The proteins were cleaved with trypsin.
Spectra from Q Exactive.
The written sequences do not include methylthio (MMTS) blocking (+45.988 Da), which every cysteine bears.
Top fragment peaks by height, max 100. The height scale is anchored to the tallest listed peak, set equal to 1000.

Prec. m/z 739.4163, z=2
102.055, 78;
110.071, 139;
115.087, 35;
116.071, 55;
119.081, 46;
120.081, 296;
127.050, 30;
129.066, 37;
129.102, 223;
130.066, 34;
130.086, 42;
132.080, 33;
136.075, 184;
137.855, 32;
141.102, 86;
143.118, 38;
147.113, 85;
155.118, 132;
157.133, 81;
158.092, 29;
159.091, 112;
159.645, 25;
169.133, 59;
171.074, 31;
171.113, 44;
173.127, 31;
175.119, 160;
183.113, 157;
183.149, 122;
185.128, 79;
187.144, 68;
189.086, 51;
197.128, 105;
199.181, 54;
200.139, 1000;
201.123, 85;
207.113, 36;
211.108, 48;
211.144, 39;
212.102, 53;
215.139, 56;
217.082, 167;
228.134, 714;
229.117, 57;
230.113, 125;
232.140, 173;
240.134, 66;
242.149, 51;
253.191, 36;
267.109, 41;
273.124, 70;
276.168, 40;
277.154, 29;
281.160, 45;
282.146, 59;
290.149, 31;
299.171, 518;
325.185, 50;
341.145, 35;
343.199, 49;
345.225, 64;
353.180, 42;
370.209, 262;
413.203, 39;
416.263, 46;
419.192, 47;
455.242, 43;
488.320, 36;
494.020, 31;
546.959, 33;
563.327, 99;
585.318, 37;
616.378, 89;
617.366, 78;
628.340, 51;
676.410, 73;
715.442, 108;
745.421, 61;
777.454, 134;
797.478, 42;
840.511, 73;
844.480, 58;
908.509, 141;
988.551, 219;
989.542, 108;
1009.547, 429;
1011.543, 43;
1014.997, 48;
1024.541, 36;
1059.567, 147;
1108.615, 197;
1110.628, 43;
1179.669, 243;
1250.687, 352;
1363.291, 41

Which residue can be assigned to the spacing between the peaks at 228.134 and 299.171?
The difference is 71.037, which corresponds to alanine (A), residue mass 71.037.

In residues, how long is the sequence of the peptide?
Residues: 14.

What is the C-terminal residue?
Arginine, symbol R.

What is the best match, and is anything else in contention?
* NIAAVTMTIFALGR, 0.99

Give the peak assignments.
120.08: immonium F
143.12: int. AV-CO
157.13: int. IA-CO
158.09: y1-NH3
171.11: int. AV
173.13: int. VT-CO
175.12: y1
183.11: int. VT-H2O
185.13: int. IA
187.14: int. TI-CO
197.13: int. TI-H2O
200.14: a2
201.12: int. VT
211.11: b2-NH3
215.14: int. TI
228.13: b2
232.14: y2
242.15: int. AAV
281.16: b3-H2O
282.15: b3-NH3
299.17: b3
343.20: int. AAVT
345.23: y3
353.18: b4-NH3
370.21: b4
416.26: y4
563.33: y5
676.41: y6
777.45: y7
908.51: y8
1009.55: y9
1108.62: y10
1179.67: y11
1250.69: y12

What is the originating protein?
LOW QUALITY PROTEIN: muscle-specific protein 20-like (LOC103519993, A0A3Q0JF18), residues 89 to 102.